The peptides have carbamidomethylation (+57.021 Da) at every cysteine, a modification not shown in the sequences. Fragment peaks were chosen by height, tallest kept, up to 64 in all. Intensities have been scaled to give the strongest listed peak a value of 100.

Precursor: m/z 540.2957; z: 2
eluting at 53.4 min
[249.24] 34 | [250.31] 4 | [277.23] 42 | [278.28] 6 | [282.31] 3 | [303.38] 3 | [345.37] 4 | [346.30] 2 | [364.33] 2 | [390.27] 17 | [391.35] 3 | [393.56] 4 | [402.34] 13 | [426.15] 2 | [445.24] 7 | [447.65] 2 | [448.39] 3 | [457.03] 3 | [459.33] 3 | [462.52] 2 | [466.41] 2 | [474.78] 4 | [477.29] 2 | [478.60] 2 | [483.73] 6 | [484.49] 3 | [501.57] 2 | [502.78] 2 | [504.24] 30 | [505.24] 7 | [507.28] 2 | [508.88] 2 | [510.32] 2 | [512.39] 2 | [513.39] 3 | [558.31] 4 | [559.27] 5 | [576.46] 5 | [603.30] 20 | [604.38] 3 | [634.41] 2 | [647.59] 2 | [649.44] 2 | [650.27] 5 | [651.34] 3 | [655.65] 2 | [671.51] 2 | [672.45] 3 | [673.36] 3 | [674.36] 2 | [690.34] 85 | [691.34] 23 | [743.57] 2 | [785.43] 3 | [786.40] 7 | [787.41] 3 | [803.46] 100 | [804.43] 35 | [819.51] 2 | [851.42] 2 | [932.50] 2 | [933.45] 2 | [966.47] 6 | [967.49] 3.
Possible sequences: {"IYISVNSGAR": "99%"}
Chemical formula: C47H78N14O15; Matched intensity: 80%; Cleavages seen: 5 of 9; From protein: Acetyl-CoA carboxylase, isoform A (Acc, A1Z784); Residues: 1845-1854; Measured neutral mass: 1078.577 Da; Residues whose order the peaks leave open: N6-R10
Assignments: 803.46: y8 | 690.34: y7 | 277.23: b2 | 804.43: y8 13C | 249.24: a2 | 504.24: y5 | 691.34: y7 13C | 603.30: y6 | 390.27: b3 or y4 | 402.34: y8++ | 786.40: y8-NH3 | 505.24: y5 13C | 483.73: y9++ | 966.47: y9 | 576.46: b5 | 558.31: b5-H2O | 967.49: y9 13C | 785.43: y8-H2O | 459.33: b4-H2O | 604.38: y6 13C | 787.41: y8-NH3 13C | 477.29: b4

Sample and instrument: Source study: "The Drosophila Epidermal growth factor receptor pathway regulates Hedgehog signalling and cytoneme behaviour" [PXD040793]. In terms of species, the sample is from Drosophila melanogaster. Sample conditions: material: whole larvae; genotype: act-Gal4, Gal80ts > UAS-Ihog-RFP; treatment: RFP-Trap pull-down of Ihog-RFP; time: 18 h transgene expression; extract: RFP-Trap immunoprecipitate. Protease used: trypsin. Note that the data were acquired on LTQ Orbitrap Velos with CID fragmentation. Fragment masses are of low resolution, good to about 0.5 m/z.